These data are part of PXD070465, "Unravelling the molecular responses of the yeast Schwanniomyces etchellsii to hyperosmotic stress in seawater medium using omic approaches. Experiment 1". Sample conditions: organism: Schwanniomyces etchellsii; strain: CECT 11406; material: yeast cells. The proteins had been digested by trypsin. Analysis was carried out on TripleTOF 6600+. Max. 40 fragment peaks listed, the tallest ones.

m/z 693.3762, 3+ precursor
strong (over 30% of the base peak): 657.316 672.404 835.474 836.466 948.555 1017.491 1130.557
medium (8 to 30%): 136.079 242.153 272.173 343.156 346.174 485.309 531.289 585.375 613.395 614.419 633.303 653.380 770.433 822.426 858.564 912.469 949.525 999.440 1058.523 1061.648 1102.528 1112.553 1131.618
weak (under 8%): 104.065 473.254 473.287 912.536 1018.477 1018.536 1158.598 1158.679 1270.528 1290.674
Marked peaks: 1017.491 = b10, 948.555 = y8, 835.474 = y7, 672.404 = y6, 657.316 = b7-H2O, 1130.557 = b11, 136.079 = imm Y, 1061.648 = y9, 242.153 = b2, 272.173 = y2, 585.375 = y5, 1112.553 = b11-H2O, 1158.679 = y10-H2O
Possible sequences:
#1 IQSGSTTINDIIYSLSLPR, probability 90%
Calculated monoisotopic mass: 2077.1055 Da
Mass error: +0.6 ppm
Measured neutral mass: 2077.107 Da
Residues whose order the peaks leave open: I1-Q2, S3-D10, L15-L17, P18-R19